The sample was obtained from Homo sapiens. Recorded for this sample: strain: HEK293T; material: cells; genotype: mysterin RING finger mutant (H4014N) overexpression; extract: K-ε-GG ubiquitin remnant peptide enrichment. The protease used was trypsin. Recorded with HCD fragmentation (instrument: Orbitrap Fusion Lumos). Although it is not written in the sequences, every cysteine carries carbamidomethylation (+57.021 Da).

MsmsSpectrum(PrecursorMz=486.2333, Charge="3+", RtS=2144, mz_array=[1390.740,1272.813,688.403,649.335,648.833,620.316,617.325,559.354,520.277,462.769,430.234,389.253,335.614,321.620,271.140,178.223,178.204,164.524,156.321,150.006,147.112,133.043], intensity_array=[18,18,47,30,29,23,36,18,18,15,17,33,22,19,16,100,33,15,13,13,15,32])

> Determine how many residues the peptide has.
Number of residues: 12.

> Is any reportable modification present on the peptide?
Yes. To be listed: a diglycine remnant of ubiquitin on K11.

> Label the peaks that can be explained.
147.112 → y1 +K
389.253 → y2 +K(+114.04)
559.354 → y4 +AV
688.403 → y5 +E
462.769 → y7^2 +HV
520.277 → y8^2 +D
620.316 → y10^2 +AE
648.833 → y11^2 +G
335.614 → b6^2
133.043 → a1
649.335 → y11^2 M+1

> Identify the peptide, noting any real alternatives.
CGAEDHVEAVK(+114.04)K [85%] or CGAEDHVEAVKK(+114.04) [10%]
The fragments leave the site open.

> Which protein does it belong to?
Alanyl-tRNA editing protein Aarsd1 (AARSD1, Q9BTE6), residues 266 to 277.

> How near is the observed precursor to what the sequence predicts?
Expected m/z 486.2332; deviation +0.3 ppm.